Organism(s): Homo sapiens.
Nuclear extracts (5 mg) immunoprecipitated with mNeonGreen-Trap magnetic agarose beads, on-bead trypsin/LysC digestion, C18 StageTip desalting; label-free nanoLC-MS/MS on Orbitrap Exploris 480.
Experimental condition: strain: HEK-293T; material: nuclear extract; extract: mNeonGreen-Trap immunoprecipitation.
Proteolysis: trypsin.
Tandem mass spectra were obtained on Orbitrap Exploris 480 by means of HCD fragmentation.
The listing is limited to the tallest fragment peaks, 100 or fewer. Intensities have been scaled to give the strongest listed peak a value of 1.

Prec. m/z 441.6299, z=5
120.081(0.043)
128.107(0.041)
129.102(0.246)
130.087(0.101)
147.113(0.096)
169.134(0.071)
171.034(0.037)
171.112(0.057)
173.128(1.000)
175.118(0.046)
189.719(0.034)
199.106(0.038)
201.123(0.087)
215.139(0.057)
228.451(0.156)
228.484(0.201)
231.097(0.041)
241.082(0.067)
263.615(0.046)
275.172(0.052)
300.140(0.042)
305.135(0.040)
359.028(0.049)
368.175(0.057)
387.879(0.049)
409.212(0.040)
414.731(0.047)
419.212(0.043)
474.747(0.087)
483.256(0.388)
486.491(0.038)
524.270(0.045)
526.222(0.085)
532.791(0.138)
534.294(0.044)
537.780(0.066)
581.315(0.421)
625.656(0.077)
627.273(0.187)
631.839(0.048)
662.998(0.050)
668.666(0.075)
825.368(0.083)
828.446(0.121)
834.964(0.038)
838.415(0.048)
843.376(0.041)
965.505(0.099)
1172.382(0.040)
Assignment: SLEEERTPTPVHYRPHGAK
P(correct): 99%
Modified residues: none
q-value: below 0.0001
Precursor neutral mass: 2203.113 Da
Labelled peaks: {"129.10": "y1-H2O", "130.09": "y1-NH3", "147.11": "y1", "171.11": "internal-TP-CO", "173.13": "a2", "199.11": "internal-TP", "201.12": "b2", "275.17": "y3", "387.88": "y10^3", "414.73": "y7^2", "474.75": "y8-NH3^2", "483.26": "y8^2", "524.27": "y9-NH3^2", "532.79": "y9^2", "581.32": "y10^2", "625.66": "y16^3", "631.84": "y11^2", "663.00": "b17^3", "668.67": "y17^3", "828.45": "y7", "965.51": "y8"}